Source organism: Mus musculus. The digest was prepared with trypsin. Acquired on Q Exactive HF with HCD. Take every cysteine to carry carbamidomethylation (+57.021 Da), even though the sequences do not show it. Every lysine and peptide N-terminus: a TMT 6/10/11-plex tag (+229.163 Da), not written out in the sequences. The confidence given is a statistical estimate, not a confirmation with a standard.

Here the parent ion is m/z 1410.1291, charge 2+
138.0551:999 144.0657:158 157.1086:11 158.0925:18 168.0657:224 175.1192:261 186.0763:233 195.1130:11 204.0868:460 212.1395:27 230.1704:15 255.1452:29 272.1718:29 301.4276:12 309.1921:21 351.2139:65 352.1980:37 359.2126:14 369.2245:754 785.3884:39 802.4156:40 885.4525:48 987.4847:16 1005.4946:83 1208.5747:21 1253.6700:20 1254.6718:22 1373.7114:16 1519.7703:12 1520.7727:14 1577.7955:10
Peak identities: HexNAc fragment at 138.0551, HexNAc fragment at 144.0657, y1-18 at 157.1086, y1-17 at 158.0925, HexNAc-2H2O at 168.0657, y1 at 175.1192, HexNAc-H2O at 186.0763, internal-PP at 195.1130, HexNAc at 204.0868, whole tag at 230.1704, y2-17 at 255.1452, y2 at 272.1718, y3-18 at 351.2139, y3-17 at 352.1980, b1 at 359.2126, y3 at 369.2245, b5-17 at 785.3884, b5 at 802.4156, Y1 at 1373.7114, Y1+Fuc at 1519.7703, Y1+Fuc iso1 at 1520.7727
Peptide: EN(HexNAc5Hex3Fuc1)ITDPPR via the M+1 peak, 90%
Chemical formula: C111[13C]4H189N18[15N]O61 | Explained intensity: 92% | Bonds covered: 4 of 7 | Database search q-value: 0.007 | Protein match: Glutamate receptor ionotropic, NMDA 1 (Grin1, P35438) | Residues: 299-306 | Organism: Mus musculus | Observed mass: 2818.244 Da (M+1 peak) | Residues whose order the peaks leave open: N2-D5